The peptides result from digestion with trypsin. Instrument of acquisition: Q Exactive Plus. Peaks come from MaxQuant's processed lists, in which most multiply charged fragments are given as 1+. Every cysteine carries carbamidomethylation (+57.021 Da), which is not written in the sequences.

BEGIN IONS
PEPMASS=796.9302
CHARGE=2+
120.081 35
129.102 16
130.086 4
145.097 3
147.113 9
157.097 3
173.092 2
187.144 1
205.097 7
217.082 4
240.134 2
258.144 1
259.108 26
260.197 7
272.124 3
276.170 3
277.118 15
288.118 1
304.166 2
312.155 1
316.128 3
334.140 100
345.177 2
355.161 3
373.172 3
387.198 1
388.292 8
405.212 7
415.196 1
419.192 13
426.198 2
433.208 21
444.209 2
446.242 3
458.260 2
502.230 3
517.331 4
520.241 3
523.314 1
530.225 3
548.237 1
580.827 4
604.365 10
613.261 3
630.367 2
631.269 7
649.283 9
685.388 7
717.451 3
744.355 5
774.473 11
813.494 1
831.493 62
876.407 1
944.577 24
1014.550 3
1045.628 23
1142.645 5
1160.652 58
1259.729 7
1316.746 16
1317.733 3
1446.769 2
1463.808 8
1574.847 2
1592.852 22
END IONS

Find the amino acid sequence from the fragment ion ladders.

In neutral form, the 2+ precursor at m/z 796.9302 has a mass of 1591.846 Da.

For the y series, read from the C-terminus and start from water plus a proton (19.018):
y1 147.113: +128.095 = K
y2 260.197: +113.084 = L/I
y3 388.292: +128.095 = K
y4 517.331: +129.039 = E
y5 604.365: +87.034 = S
y6 717.451: +113.086 = L/I
y7 774.473: +57.022 = G
y8 831.493: +57.020 = G
y9 944.577: +113.084 = L/I
y10 1045.628: +101.051 = T
y11 1160.652: +115.024 = D
y12 1259.729: +99.077 = V
y13 1316.746: +57.017 = G
y14 1463.808: +147.062 = F
Last y -> MH+ (whole peptide): 129.05 = possibly E

b series, N-terminal end first, starting from the mass of a proton (1.007):
b2 277.118: +276.111 = tentatively E + F, order unknown
b3 334.140: +57.022 = G
b4 433.208: +99.068 = V
b5 548.237: +115.029 = D
b6 649.283: +101.046 = T
b 876.407: +227.124 = tentatively A + R, or L/I + N, or Q + V, order unknown

What the steps support is {129.05}FGVDTLGGLSEKLK; they leave the rest open. Read L as L or I.

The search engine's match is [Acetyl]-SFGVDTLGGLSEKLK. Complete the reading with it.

- [Acetyl]-S: calculated 129.043, observed 129.05
Peptide mass: 1591.846 Da (calculated).

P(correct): 99%
Peak assignments:
| m/z | ion |
|---|---|
| 120.081 | immonium F |
| 129.102 | y1-H2O |
| 130.086 | y1-NH3 |
| 147.113 | y1 |
| 157.097 | GV internal |
| 205.097 | FG internal |
| 217.082 | DT internal |
| 240.134 | EK-H2O internal |
| 258.144 | EK internal |
| 259.108 | b2-H2O |
| 260.197 | y2 |
| 272.124 | GVD internal |
| 277.118 | b2 |
| 304.166 | FGV internal |
| 316.128 | b3-H2O |
| 334.140 | b3 |
| 345.177 | SEK internal |
| 373.172 | GVDT internal |
| 388.292 | y3 |
| 405.212 | a4 |
| 415.196 | b4-H2O |
| 419.192 | FGVD internal |
| 433.208 | b4 |
| 458.260 | LSEK internal |
| 517.331 | y4 |
| 520.241 | a5 |
| 523.314 | y10++ |
| 530.225 | b5-H2O |
| 548.237 | b5 |
| 580.827 | y11++ |
| 604.365 | y5 |
| 630.367 | y12++ |
| 631.269 | b6-H2O |
| 649.283 | b6 |
| 717.451 | y6 |
| 744.355 | b7-H2O |
| 774.473 | y7 |
| 831.493 | y8 |
| 876.407 | b9 |
| 944.577 | y9 |
| 1045.628 | y10 |
| 1142.645 | y11-H2O |
| 1160.652 | y11 |
| 1259.729 | y12 |
| 1316.746 | y13 |
| 1463.808 | y14 |
| 1592.852 | parent |